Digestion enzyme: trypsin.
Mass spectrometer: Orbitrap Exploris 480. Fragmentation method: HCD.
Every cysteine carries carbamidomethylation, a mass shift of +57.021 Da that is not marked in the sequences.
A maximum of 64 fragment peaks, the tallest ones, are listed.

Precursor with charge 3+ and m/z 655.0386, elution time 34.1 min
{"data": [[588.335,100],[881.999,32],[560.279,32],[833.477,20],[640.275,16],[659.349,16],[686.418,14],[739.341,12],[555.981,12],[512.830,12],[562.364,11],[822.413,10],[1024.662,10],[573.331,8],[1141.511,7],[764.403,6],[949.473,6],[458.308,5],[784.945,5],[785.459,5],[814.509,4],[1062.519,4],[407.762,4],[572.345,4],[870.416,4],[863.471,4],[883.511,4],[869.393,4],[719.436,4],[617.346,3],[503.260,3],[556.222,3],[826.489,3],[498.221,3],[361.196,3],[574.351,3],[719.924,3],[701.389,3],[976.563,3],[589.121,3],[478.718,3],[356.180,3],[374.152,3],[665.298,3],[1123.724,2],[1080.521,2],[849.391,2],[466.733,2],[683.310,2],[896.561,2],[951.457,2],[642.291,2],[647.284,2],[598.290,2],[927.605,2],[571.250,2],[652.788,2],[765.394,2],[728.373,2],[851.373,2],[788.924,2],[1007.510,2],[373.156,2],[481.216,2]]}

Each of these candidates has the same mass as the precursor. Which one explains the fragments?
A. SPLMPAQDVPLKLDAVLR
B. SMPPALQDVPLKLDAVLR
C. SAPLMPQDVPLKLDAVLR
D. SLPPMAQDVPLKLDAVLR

(D)

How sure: confident
Annotation:
y16^3+ 588.335
y16^2+ 881.999
y15^2+ 833.477
int. PPMAQD 640.275
y6 686.418
y15^3+ 555.981
y9^2+ 512.830
y10^2+ 562.364
y9 1024.662
y5 573.331
y4 458.308
y14^2+ 784.945
y7 814.509
y7^2+ 407.762
y13^2+ 719.436
y10 1123.724
int. PMAQDV 642.291
y8 927.605
b15^2+ 788.924
Probably mixed in: NAHSATTWSGQYVGGAEAR (3+), giving b5 481.216, y5 503.260, y6 560.279, y7 659.349, b7 683.310, y8 822.413, b8 869.393, b11 1141.511